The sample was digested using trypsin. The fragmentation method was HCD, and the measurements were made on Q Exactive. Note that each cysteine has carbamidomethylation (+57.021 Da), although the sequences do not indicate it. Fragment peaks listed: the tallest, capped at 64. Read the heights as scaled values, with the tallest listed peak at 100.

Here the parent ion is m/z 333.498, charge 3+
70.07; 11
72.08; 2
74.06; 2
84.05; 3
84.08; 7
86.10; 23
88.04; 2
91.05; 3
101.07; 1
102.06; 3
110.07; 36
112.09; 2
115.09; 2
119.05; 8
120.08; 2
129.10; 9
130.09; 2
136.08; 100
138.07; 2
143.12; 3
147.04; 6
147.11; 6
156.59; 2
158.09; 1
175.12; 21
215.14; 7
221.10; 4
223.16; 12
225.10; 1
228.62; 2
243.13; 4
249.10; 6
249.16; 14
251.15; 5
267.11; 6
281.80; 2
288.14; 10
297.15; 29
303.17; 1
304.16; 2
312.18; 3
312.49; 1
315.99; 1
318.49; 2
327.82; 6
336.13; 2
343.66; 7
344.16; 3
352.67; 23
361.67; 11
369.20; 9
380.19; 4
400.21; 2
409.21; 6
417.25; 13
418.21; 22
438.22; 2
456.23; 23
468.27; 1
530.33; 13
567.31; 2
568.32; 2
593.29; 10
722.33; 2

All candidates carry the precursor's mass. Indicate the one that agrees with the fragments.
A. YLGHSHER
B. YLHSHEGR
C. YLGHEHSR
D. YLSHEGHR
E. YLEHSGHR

Candidate E. In terms of matched b and y ions, the counts are 5 for A, 4 for B, 4 for C, 8 for D and 12 for E.

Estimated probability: 99%
Ions assigned: 84.05 = immonium E-H2O, 86.10 = immonium L/I, 102.06 = immonium E, 110.07 = immonium H, 112.09 = immonium R-NH3, 136.08 = immonium Y, 156.59 = y2++, 158.09 = y1-NH3+, 175.12 = y1+, 215.14 = LE-CO internal, 225.10 = HS internal, 228.62 = y4++, 243.13 = LE internal, 249.10 = EH-H2O internal, 249.16 = a2+, 267.11 = EH internal, 288.14 = y5-H2O++, 297.15 = y5++, 312.18 = y2+, 327.82 = precursor-NH3+++, 344.16 = b6++, 352.67 = y6-H2O++, 361.67 = y6++, 369.20 = y3+, 380.19 = LEH internal, 409.21 = y7-H2O++, 418.21 = y7++, 438.22 = y4-H2O+, 456.23 = y4+, 593.29 = y5+, 722.33 = y6+